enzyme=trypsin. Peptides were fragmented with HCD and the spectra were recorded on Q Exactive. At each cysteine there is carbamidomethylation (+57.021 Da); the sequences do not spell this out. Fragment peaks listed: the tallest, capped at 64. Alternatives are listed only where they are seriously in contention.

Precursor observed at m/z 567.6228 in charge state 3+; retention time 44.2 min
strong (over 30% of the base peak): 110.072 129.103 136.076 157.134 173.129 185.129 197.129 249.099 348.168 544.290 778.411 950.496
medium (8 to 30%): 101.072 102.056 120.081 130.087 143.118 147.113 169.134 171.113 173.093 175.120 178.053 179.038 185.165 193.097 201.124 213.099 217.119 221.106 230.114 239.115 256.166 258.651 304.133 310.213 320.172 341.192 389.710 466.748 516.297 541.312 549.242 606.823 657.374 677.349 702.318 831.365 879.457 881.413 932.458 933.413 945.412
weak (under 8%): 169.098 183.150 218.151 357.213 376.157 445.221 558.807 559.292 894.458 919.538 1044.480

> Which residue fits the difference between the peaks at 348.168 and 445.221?
The difference is 97.053, which corresponds to proline (P), residue mass 97.053.

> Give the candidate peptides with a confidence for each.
{"(pyro)-QHVPVLVNEDM(ox)VGHK": "99%"}

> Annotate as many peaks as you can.
b2+ at 249.10, b3+ at 348.17, b5+ at 544.29, y1-H2O+ at 129.10, H immonium at 110.07, y8+ at 945.41, b6+ at 657.37, int PVL at 310.21, a2+ at 221.11, y1+ at 147.11, y12++ at 677.35, E immonium at 102.06, y3+ at 341.19, a5+ at 516.30, y8-CH4SO+ at 881.41, y1-NH3+ at 130.09, a3+ at 320.17, Q immonium at 101.07, int M(ox)VG at 304.13, y7+ at 831.37, b4+ at 445.22, y9+ at 1044.48

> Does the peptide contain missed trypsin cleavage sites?
None were missed.

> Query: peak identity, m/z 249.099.
Assignment for m/z 249.099: b2+, i.e. the first 2 residues (QH), charge 1+.